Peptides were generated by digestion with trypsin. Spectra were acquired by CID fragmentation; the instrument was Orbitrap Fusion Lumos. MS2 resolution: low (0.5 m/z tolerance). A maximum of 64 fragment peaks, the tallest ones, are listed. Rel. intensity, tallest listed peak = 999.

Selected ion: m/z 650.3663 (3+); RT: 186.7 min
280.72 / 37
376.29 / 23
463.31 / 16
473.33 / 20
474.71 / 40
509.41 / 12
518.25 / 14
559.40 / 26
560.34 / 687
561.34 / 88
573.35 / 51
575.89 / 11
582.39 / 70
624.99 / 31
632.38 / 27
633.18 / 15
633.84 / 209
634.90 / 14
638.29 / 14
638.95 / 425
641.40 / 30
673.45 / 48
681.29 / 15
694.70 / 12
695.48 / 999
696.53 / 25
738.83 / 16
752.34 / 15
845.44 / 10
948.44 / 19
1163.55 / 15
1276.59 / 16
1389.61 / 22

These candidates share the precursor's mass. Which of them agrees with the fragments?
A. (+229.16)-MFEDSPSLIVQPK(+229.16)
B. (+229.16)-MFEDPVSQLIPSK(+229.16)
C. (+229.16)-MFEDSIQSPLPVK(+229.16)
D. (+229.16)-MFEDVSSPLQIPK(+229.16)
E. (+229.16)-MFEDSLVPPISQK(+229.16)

Candidate B.

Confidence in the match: 99%
Fragment matches:
b10^2 695.48
y3 560.34
b9^2 638.95
y3 13C 561.34
b8^2 582.39
b8-H2O^2 573.35
y4 673.45
b6^2 474.71
y3^2 280.72
y1 376.29
b10 1389.61
b6 948.44
y2 463.31
b9 1276.59
b8 1163.55
b4 752.34